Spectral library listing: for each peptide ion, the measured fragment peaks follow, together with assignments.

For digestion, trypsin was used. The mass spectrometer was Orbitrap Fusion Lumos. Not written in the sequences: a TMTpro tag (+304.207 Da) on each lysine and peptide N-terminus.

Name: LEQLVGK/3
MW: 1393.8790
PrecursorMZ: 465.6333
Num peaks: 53
120.081 150
136.075 725
226.821 993
226.834 60
230.169 83
232.176 44
233.092 103
233.179 63
243.376 40
261.086 70
274.174 66
278.113 88
305.213 258 tag ion
323.224 208
326.169 50
362.235 194
365.802 34
376.109 36
388.286 266
391.229 41
418.298 449 b1
440.234 82
447.323 89
451.319 633 y1
474.314 39
475.319 346
489.333 43
508.340 954 y2
519.343 50 a2
521.849 212
535.345 58
535.845 363
538.350 255
547.339 480 b2
564.366 109
591.316 60
607.409 273 y3
614.383 79
634.372 205
638.386 74
647.405 112 a3
653.377 341
675.399 999 b3
732.382 46
744.449 47
745.325 39
750.391 56
760.486 58 a4
767.425 90
788.483 211 b4
815.804 36
859.405 51
1023.497 45
Assignment confidence: 99%

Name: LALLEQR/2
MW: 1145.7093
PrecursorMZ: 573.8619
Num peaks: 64
110.071 96
175.119 203 y1
226.118 20
226.816 141
226.832 46
230.170 52
233.180 31
240.097 25
268.140 25
269.124 40
286.150 109 y2-17
298.212 25 internal ALL
303.177 546 y2
305.214 64 tag ion
323.225 40
357.195 20
359.204 17
380.156 49
390.303 90 a1
397.182 33
398.166 19
413.287 24
414.737 28
415.194 19 y3-17
418.298 210 b1
423.742 21
427.253 14 internal ALLE
432.220 38 y3
451.319 83
489.334 219 b2
526.372 15
528.277 31 y4-17
545.304 32 y4
555.357 25
560.378 14
564.855 23 precursor-18(2+)
598.386 41
602.418 384 b3
631.317 15
641.359 24 y5-17
658.387 38 y5
687.509 29 a4
695.358 12
712.400 11 y6-17
715.502 230 b4
723.349 11
729.424 139 y6
745.345 17
816.553 32 a5
842.511 56
844.544 232 b5
899.531 19
968.554 110
972.570 66
985.579 999
987.579 546
988.588 622
991.594 565
1013.574 36
1014.573 75
1016.581 79
1018.343 11
1018.599 11
1019.591 36
Assignment confidence: 99%